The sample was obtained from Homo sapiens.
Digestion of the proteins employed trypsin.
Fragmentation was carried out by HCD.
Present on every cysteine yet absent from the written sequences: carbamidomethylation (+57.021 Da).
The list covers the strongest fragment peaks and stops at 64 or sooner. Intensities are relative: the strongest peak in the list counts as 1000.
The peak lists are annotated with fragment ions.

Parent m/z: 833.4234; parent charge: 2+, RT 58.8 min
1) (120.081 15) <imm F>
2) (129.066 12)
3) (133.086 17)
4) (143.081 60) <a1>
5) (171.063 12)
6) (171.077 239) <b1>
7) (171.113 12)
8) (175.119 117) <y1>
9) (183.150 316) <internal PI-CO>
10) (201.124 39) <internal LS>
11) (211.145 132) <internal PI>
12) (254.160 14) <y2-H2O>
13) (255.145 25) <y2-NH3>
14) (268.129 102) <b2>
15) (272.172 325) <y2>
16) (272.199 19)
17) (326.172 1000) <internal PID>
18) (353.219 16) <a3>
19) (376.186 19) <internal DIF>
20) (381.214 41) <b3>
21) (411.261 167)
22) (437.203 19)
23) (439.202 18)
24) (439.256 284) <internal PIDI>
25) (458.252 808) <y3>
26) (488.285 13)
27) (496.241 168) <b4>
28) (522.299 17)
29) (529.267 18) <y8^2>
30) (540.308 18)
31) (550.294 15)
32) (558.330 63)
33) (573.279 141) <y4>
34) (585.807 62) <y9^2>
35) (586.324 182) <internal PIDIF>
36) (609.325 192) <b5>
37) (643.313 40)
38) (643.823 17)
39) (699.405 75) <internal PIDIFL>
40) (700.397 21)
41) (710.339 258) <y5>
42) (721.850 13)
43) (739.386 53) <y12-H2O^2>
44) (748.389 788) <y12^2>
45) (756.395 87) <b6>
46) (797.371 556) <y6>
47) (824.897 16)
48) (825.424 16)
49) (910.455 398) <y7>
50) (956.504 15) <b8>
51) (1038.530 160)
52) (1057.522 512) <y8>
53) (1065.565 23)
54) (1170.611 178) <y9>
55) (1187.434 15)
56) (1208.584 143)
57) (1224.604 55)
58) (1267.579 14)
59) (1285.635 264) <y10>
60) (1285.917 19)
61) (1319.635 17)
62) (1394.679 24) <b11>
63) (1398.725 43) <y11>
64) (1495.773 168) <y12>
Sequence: (+42.01)-QPIDIFLSHDWPR - 99%
Mods: acetylation on the N-terminus; Theoretical neutral mass: 1664.8311 Da; Precursor mass error: +0.7 ppm; Matched intensity: 89%; Backbone bonds with an ion: 12 of 12; From protein: Lariat debranching enzyme (DBR1, Q9UK59); Residues: 166-178; Organism: Homo sapiens; Precursor neutral mass: 1664.832 Da; Order taken from the database: none